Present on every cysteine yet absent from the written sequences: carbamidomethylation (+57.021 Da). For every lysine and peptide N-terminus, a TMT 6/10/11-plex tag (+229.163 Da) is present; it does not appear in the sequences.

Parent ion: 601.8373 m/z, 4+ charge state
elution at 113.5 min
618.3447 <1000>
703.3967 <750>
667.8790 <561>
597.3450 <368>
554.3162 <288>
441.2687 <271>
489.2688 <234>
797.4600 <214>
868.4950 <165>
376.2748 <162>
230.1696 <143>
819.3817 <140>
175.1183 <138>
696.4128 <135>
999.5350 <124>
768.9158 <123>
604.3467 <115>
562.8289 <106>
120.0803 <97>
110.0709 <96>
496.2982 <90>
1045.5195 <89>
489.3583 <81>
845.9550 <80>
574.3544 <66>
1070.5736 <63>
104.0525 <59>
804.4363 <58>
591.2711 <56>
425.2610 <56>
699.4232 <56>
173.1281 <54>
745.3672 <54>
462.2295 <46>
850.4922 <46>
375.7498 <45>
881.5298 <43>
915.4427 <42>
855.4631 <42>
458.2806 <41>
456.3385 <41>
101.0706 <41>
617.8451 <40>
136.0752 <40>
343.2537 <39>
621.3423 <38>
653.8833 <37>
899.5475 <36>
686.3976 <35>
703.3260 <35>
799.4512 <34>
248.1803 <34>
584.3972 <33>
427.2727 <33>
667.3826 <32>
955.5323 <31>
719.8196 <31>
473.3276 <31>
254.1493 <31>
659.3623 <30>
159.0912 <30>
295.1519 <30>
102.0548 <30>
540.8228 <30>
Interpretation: KYMPEQVAMATVTALHR (near certain)
Modified residues: only the fixed ones; Elemental formula: C101[13C]8H180N26[15N]2O28S2; Share of listed intensity explained: 70%; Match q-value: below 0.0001; Source protein: Fructose-bisphosphate aldolase (ALDOB, A0ABI7WN22); Location: 271-287
Fragment assignments:
175.1183: y1
425.2610: y3
496.2982: y4
597.3450: y5
696.4128: y6
797.4600: y7
868.4950: y8
999.5350: y9
1070.5736: y10
375.7498: b2++
881.5298: b3
441.2687: b3++
554.3162: b5++
618.3447: b6++
667.8790: b7++
703.3967: b8++
768.9158: b9++
804.4363: b10++
295.1519: y2-NH3
850.4922: y8-H2O
659.3623: b7-NH3++
845.9550: b11-H2O++
101.0706: immonium Q
102.0548: immonium E
104.0525: immonium M
110.0709: immonium H
136.0752: immonium Y
230.1696: intact tag

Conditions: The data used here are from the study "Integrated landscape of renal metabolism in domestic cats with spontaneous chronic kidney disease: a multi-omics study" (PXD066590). Derived from Felis catus. The sample: material: kidney cortex. Proteins were proteolysed with trypsin. MS used: Orbitrap Fusion Lumos.